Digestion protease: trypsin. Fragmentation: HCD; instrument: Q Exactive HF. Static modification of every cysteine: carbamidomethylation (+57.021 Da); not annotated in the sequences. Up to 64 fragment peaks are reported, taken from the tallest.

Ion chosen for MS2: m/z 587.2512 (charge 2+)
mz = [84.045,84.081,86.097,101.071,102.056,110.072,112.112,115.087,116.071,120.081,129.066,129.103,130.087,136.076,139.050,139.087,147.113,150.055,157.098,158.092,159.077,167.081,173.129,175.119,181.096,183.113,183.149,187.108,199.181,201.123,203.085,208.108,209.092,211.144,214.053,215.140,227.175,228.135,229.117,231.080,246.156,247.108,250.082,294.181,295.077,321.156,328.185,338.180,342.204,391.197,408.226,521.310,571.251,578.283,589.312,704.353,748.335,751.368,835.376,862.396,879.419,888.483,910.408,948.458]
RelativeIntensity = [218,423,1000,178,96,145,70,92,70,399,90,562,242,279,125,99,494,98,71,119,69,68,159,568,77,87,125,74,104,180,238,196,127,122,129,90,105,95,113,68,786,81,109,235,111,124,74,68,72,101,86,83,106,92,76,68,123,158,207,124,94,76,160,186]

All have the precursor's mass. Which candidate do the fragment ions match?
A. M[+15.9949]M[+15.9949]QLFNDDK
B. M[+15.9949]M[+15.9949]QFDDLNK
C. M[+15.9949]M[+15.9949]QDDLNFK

The answer is M[+15.9949]M[+15.9949]QDDLNFK, option C. b and y ion matches: 4 for A, 4 for B and 7 for C.

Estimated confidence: high, 99%
Peaks accounted for:
84.045 → imm. Q-NH3
84.081 → imm. K-NH3
86.097 → imm. L/I
101.071 → imm. Q
120.081 → imm. F
129.103 → y1-H2O
130.087 → y1-NH3
147.113 → y1
231.080 → b2-CH4SO
294.181 → y2
295.077 → b2
391.197 → y3-NH3
408.226 → y3
521.310 → y4
751.368 → y6
862.396 → y7-NH3
879.419 → y7